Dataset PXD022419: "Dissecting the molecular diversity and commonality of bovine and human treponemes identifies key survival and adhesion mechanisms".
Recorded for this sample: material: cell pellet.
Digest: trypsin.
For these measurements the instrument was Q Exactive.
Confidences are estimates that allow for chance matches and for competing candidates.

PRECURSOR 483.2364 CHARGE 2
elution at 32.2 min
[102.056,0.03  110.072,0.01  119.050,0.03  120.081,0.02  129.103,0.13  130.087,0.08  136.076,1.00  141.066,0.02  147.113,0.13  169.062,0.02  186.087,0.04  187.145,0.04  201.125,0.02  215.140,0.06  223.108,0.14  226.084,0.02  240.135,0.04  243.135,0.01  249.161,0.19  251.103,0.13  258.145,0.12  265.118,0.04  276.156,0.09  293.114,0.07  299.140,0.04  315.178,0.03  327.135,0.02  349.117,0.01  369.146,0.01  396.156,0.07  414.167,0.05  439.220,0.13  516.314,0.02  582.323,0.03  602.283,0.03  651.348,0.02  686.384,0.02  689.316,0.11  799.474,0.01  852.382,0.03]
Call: LYSYYEK
Estimated probability: 99%
Modified residues: none
Monoisotopic mass: 964.4542 Da
Precursor error: +4.2 ppm
Observed mass: 964.458 Da
Stretches of unproven order: none
Labelled peaks:
y1+ 147.113
y2+ 276.156
y3+ 439.220
y4+ 602.283
y5+ 689.316
y6+ 852.382
y1-H2O+ 129.103
y1-NH3+ 130.087
y2-H2O+ 258.145
a2+ 249.161
int(YS-CO) 223.108
int(YS) 251.103
int(YE-CO) 265.118
int(YE) 293.114
int(YY-CO) 299.140
int(YY) 327.135
int(YSY-H2O) 396.156
int(YSY) 414.167
imm E 102.056
imm Y 136.076